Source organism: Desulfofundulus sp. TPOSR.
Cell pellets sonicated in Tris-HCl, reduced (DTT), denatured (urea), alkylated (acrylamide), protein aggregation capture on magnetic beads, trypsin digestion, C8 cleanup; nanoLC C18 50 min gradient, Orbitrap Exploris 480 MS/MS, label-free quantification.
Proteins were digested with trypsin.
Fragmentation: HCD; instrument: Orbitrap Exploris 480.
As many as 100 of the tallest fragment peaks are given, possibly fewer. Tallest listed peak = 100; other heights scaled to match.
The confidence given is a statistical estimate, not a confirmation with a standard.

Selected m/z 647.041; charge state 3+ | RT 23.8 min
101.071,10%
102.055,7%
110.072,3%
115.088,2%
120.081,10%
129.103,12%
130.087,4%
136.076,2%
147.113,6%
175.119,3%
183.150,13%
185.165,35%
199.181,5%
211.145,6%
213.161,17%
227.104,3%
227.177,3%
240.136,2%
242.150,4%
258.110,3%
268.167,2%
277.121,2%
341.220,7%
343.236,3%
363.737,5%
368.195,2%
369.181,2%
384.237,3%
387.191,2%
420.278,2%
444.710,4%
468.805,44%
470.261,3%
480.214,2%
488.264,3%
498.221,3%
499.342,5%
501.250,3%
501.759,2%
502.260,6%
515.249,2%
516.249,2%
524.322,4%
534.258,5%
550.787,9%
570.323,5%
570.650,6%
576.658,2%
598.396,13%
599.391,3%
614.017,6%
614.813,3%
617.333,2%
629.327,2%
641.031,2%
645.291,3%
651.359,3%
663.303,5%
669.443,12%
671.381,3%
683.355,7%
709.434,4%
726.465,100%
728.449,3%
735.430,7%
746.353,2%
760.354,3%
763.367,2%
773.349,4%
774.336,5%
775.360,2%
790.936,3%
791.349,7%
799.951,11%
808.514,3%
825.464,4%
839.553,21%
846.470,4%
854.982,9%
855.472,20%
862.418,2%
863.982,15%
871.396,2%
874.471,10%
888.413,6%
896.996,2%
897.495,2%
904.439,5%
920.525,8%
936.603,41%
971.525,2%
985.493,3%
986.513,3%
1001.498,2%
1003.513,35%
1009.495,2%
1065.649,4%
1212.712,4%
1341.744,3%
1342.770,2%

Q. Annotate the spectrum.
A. 147.11 [y1 +K]; 343.24 [y3 +PV]; 499.34 [y4 +R]; 669.44 [y6 +AV]; 726.47 [y7 +G]; 363.74 [y7++]; 839.55 [y8 +L]; 420.28 [y8++]; 936.60 [y9 +P]; 468.81 [y9++]; 1065.65 [y10 +E]; 1212.71 [y11 +F]; 671.38 [y12++ +E]; 735.43 [y13++ +K]; 799.95 [y14++ +E]; 863.98 [y15++ +Q]; 920.53 [y16++ +L]; 614.02 [y16+++]; 213.16 [b2 +VL]; 341.22 [b3 +Q]; 470.26 [b4 +E]; 874.47 [b7 +KEF]; 1003.51 [b8 +E]; 502.26 [b8++]; 550.79 [b9++ +P]; 897.00 [b16++]; 129.10 [y1-H2O]; 130.09 [y1-NH3]; 709.43 [y7-NH3]; 524.32 [y10-H2O++]; 854.98 [y15-H2O++]; 855.47 [y15-NH3++]; 185.17 [a2]; 846.47 [a7]; 641.03 [precursor-H2O+++]; 183.15 [internal PL-CO]; 211.15 [internal PL]; 227.10 [internal EP]; 242.15 [internal LQ]; 258.11 [internal QE]; 268.17 [internal PLG]; 277.12 [internal EF]; 369.18 [internal EKE-H2O]; 384.24 [internal GAVR]; 387.19 [internal EKE]; 515.25 [internal QEKE]; 534.26 [internal EKEF]; 101.07 [Q immonium]; 102.06 [E immonium]; 120.08 [F immonium]; 897.50 [b16++ M+1]

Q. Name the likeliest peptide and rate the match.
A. VLQEKEFEPLGAVRPVK [very high]